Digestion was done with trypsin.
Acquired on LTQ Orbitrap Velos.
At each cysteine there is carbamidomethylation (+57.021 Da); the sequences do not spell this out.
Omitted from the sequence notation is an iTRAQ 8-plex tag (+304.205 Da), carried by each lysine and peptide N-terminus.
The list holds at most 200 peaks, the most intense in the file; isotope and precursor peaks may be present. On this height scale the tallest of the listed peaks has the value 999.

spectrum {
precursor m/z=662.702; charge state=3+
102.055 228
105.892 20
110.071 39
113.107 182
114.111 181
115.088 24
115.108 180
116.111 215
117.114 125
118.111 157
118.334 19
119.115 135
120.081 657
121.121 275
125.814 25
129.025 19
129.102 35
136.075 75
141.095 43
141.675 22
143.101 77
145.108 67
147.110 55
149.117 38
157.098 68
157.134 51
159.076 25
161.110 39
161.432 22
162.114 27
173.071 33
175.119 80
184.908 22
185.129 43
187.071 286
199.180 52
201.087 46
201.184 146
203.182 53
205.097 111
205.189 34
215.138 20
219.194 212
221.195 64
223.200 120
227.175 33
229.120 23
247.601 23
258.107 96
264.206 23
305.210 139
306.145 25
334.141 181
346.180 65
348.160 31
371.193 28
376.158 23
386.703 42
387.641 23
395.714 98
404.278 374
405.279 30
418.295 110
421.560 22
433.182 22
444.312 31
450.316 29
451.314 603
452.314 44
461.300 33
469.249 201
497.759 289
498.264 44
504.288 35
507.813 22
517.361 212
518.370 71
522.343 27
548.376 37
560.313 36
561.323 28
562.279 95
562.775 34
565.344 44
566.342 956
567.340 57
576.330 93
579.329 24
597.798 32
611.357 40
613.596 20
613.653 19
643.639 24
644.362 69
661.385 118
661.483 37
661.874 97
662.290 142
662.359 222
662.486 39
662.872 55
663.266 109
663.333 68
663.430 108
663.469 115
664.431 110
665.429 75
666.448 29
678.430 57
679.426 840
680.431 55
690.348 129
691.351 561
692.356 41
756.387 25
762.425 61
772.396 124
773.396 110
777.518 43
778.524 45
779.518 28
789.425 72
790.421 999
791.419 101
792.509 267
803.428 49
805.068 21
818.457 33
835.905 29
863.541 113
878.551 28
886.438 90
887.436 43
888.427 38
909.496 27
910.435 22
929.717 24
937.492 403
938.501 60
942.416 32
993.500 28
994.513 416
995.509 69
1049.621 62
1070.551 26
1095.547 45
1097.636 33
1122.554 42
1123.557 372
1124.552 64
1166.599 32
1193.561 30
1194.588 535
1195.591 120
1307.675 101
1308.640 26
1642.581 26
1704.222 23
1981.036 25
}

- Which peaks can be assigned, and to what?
  451.31 (y(1) +K), 566.34 (y(2) +D), 679.43 (y(3) +L), 792.51 (y(4) +L), 863.54 (y(5) +A), 1049.62 (y(7) +GE), 404.28 (b(1) +V), 461.30 (b(2) +G), 576.33 (b(3) +D), 691.35 (b(4) +D), 790.42 (b(5) +V), 937.49 (b(6) +F), 994.51 (b(7) +G), 1123.56 (b(8) +E), 1194.59 (b(9) +A), 1307.68 (b(10) +L), 762.43 (a(5)), 909.50 (a(6)), 1166.60 (a(9)), 157.13 (int(AL-CO)), 159.08 (int(GE-CO)), 185.13 (int(AL)), 187.07 (int(GE)), 199.18 (int(LL-CO)), 201.09 (int(EA)), 205.10 (int(FG)), 227.18 (int(LL)), 258.11 (int(GEA)), 334.14 (int(FGE)), 371.19 (int(GEAL)), 102.06 (E immonium), 305.21 (intact tag), 113.11 (reporter), 114.11 (reporter), 115.11 (reporter), 116.11 (reporter), 117.11 (reporter), 118.11 (reporter), 119.12 (reporter), 121.12 (reporter), 405.28 (b(1) M+1), 452.31 (y(1) M+1), 567.34 (y(2) M+1), 680.43 (y(3) M+1), 692.36 (b(4) M+1), 791.42 (b(5) M+1), 938.50 (b(6) M+1), 995.51 (b(7) M+1), 1124.55 (b(8) M+1), 1195.59 (b(9) M+1)

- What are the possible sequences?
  {"VGDDVFGEALLDK": "99%"}

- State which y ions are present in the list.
  y1, y2, y3, y4, y5 and y7.

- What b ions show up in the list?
  b1, b2, b3, b4, b5, b6, b7, b8, b9 and b10.

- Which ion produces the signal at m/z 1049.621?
  That peak, m/z 1049.621, is y(7): the last 7 residues (GEALLDK), charge 1+.

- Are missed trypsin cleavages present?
  Zero.